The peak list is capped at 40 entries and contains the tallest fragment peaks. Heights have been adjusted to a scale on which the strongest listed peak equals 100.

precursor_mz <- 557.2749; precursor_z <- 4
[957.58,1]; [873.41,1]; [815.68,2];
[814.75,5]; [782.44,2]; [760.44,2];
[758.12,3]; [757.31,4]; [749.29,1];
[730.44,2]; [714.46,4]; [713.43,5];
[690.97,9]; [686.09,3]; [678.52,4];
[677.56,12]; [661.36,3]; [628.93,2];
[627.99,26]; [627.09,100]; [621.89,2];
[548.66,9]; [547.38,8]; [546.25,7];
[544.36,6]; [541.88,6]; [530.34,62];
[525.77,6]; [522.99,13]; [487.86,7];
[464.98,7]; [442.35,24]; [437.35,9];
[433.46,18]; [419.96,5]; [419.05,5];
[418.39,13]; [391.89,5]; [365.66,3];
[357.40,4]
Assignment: (cam)-VAHSFNC(cam)TPIEGMLSHQLK
Chance of being right: 25%
Alternative assignments: VAH(cam)SFNC(cam)TPIEGMLSHQLK (confidence 10%); anything else (confidence 65%)
Positional isomers that this scan does not fully resolve.
Neutral mass: 2225.070 Da
Fragment annotation for the leading candidate:
mz,ion
627.09,y11^2
418.39,y11^3
677.56,y12^2
690.97,y18^3
437.35,b7^2
487.86,b8^2
713.43,b6
357.40,b6^2
757.31,y13^2
686.09,b12^2
873.41,b7

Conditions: The study covers Homo sapiens and Mus musculus. Recorded for this sample: method: CID, ion trap MS/MS peak list (MaxQuant). Proteolytic enzyme: trypsin. Fragment masses are of low resolution, good to about 0.5 m/z.